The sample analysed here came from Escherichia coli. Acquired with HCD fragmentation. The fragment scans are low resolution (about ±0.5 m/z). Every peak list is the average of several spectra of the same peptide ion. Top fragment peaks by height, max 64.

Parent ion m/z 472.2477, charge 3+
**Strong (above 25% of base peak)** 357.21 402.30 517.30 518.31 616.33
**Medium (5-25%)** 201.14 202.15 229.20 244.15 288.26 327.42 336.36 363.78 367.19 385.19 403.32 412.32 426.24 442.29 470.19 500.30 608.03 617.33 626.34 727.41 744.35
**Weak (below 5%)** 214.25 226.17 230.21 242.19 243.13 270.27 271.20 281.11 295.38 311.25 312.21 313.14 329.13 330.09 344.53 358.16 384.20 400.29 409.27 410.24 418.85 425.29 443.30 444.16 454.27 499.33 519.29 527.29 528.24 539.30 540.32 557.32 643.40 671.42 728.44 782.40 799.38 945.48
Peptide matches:
  LN(+0.98)QLSNQVDNLR (prob. 0.99)
Elemental formula: C58H99N19O22
Theoretical neutral mass: 1413.7212 Da
Explained intensity: 66%
Backbone bonds with an ion: 9 of 11
Protein: Protein HemX (hemX, P09127)
Protein's organism: Escherichia coli
Order taken from the database: L1-N2, L11-R12
Annotation: [(517.30, "y4"), (616.33, "y5"), (402.30, "y3"), (357.21, "b3"), (518.31, "y4 M+1"), (617.33, "y5 M+1"), (229.20, "b2"), (470.19, "b4"), (727.41, "y6-NH3"), (385.19, "y3-NH3"), (201.14, "a2"), (500.30, "y4-NH3"), (744.35, "y6"), (288.26, "y2"), (403.32, "y3 M+1"), (271.20, "y2-NH3"), (799.38, "b7"), (539.30, "b5-H2O"), (557.32, "b5"), (499.33, "y4-H2O"), (671.42, "b6"), (728.44, "y6-NH3 M+1"), (270.27, "y2-H2O"), (358.16, "b3 M+1"), (945.48, "y8")]